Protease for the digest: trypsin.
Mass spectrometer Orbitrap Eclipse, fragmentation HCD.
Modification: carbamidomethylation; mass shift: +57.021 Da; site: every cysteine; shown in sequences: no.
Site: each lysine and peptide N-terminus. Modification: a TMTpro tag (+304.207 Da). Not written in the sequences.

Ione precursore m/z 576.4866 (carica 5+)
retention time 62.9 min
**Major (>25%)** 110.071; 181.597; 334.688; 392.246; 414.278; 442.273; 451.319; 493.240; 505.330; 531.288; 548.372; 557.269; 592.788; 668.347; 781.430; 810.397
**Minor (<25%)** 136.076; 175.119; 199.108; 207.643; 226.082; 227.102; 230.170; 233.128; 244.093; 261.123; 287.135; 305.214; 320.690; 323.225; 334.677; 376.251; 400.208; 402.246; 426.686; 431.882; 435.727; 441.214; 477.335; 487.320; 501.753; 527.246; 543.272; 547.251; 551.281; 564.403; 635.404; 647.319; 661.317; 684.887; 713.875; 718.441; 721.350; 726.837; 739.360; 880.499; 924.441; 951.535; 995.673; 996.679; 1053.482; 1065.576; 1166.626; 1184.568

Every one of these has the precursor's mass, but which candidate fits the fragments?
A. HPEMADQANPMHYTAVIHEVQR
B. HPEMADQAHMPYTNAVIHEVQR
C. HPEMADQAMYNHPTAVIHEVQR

Answer: B
The counts of b and y ions that match are 16 for A, 22 for B and 16 for C.

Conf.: secure
Fragment annotation: imm(H) = 110.071; b1 = 442.273; y5 = 668.347; b7²⁺ = 557.269; y6 = 781.430; y4 = 531.288; b8²⁺ = 592.788; a1 = 414.278; b6²⁺ = 493.240; b3²⁺ = 334.688; internal PY-CO = 233.128; tag ion = 305.214; y7 = 880.499; y10 = 1166.626; y1 = 175.119; b4²⁺ = 400.208; y3 = 402.246; internal PE = 227.102; y12²⁺ = 713.875; y5²⁺ = 334.677; b9²⁺ = 661.317; imm(Y) = 136.076; internal PE-CO = 199.108; b9³⁺ = 441.214; y8 = 951.535; b10²⁺ = 726.837; b5²⁺ = 435.727; b8 = 1184.568; internal PYTNA = 547.251; y9 = 1065.576; internal PY = 261.123; internal DQ = 244.093; internal TNA = 287.135